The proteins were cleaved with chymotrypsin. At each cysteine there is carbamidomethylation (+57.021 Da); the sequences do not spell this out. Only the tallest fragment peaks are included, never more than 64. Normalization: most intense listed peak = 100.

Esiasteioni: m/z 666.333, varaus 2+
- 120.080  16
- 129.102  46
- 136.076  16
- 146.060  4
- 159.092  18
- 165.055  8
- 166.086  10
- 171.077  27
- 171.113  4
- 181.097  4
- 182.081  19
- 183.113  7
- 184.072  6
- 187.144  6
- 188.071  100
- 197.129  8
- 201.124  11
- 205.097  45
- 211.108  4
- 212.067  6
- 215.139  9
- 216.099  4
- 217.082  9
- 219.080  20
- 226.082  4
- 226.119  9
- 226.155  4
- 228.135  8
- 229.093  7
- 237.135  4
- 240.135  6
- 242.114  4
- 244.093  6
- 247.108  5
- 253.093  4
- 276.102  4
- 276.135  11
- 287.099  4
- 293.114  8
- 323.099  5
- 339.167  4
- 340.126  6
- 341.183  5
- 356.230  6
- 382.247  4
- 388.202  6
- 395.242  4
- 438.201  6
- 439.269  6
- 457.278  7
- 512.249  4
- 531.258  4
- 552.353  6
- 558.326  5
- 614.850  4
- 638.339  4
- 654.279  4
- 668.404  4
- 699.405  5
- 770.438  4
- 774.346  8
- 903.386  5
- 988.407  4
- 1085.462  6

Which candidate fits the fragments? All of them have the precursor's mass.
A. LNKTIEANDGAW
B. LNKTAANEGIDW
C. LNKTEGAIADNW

Choose A, LNKTIEANDGAW.

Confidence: 99%
Interpreted peaks:
205.097: y1
159.092: immonium W
276.135: y2
228.135: b2
457.278: b4
552.353: b5-H2O
356.230: b3
439.269: b4-H2O
699.405: b6
770.438: b7
211.108: b2-NH3